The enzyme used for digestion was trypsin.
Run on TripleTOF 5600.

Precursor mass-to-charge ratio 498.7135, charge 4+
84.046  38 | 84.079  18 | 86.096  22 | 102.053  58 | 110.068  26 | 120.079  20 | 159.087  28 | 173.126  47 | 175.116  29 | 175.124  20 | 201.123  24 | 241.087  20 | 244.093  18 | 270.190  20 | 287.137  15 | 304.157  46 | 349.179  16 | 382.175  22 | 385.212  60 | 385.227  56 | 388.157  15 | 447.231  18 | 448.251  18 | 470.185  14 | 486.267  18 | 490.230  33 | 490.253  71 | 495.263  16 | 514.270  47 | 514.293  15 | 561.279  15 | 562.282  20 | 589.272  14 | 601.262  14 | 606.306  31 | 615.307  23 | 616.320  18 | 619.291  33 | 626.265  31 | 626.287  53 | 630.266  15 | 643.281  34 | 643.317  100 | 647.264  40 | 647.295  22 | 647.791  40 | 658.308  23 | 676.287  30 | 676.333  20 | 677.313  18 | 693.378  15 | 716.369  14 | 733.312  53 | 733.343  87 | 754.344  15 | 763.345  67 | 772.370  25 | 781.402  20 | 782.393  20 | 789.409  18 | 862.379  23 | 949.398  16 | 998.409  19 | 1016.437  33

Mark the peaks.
{"175.116": "y1 +R", "304.157": "y2 +E", "490.253": "y3 +W", "619.291": "y4 +E", "733.343": "y6 +GG", "862.379": "y7 +E", "270.190": "b2 +RL", "385.212": "b3 +D", "514.270": "b4 +E", "643.317": "b5 +E", "772.370": "b6 +E", "1016.437": "b8 +ED", "630.266": "b10++ +NE", "287.137": "y2-NH3", "601.262": "y4-H2O", "658.308": "y5-H2O", "626.287": "b5-NH3", "754.344": "b6-H2O", "998.409": "b8-H2O", "244.093": "int(EGG)", "84.046": "imm. E-H2O", "86.096": "imm. L/I"}

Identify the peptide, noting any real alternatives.
RLDEEEEDNEGGEWER
Match probability: 0.99

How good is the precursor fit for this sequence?
Expected m/z 498.7108; deviation +5.4 ppm.